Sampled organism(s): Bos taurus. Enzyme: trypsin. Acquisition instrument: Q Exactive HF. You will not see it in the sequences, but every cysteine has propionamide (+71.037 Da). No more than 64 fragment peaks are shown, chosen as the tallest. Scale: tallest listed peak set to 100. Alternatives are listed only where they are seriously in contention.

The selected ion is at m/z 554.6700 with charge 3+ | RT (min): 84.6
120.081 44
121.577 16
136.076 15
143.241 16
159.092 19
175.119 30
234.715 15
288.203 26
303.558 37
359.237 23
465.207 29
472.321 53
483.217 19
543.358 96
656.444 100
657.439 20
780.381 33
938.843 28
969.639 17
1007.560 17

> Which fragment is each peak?
y1 175.119
y2 288.203
y3 359.237
y4 472.321
y5 543.358
y6 656.444
y9 969.639
b5 483.217
b8 780.381
b5-H2O 465.207

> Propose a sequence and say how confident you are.
EGPAQPLSLLLALALR (prob. 99%)

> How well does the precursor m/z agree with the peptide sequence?
The error is +0.3 ppm, given a calculated m/z of 554.6698.

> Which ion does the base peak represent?
The signal at m/z 656.444 corresponds to y6, namely the last 6 residues (LALALR), charge 1+.

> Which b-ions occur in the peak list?
b5 and b8.